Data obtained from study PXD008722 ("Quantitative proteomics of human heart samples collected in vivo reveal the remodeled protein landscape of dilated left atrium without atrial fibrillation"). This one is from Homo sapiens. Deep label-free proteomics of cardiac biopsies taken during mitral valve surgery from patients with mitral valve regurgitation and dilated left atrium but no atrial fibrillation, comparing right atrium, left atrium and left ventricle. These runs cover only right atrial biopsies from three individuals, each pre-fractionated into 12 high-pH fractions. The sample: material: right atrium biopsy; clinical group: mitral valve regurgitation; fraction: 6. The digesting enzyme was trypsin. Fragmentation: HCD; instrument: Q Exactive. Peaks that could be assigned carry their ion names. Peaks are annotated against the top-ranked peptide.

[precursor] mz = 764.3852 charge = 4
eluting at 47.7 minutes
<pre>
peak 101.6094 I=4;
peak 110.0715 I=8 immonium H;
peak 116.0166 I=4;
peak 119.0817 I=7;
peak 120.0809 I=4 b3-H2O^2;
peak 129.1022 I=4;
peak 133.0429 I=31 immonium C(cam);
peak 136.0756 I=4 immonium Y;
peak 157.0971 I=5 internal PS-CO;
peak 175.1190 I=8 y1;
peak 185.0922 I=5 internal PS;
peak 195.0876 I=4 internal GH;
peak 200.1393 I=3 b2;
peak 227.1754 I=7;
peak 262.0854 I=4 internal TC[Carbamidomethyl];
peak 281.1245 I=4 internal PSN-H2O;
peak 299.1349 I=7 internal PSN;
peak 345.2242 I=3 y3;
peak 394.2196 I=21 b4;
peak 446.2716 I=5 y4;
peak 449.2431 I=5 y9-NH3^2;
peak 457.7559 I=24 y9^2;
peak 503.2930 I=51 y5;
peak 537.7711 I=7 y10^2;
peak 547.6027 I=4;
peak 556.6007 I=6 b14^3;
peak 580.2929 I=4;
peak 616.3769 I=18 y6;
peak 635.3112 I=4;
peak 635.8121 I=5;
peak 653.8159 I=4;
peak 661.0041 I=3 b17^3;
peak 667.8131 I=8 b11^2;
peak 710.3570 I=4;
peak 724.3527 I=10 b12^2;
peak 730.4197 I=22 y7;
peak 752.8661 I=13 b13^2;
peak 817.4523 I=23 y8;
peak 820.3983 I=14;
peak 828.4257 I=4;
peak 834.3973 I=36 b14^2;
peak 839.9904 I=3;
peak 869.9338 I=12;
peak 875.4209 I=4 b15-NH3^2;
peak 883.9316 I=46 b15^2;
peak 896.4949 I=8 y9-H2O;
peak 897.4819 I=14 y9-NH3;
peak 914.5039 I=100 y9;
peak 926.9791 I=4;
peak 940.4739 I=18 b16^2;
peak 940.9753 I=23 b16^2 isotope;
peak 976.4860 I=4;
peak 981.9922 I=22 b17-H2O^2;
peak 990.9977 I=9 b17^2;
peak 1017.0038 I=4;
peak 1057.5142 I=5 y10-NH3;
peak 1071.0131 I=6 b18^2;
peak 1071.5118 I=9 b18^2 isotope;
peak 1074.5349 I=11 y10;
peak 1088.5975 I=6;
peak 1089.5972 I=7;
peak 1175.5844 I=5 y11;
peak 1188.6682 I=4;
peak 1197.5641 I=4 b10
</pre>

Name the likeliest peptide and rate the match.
{"KAGHPFMWNQHLGYVLTC[Carbamidomethyl]PSNLGTGLR": 0.99}

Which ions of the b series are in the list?
b2, b4, b10, b11, b12, b13, b14, b15, b16, b17 and b18.

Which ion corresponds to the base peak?
mz=914.5039; ion=y9; description=the last 9 residues (PSNLGTGLR), charge 1+

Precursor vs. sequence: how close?
Since the calculated m/z is 764.3852, the error works out to 0.0 ppm.

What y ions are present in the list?
y1, y3, y4, y5, y6, y7, y8, y9, y10 and y11.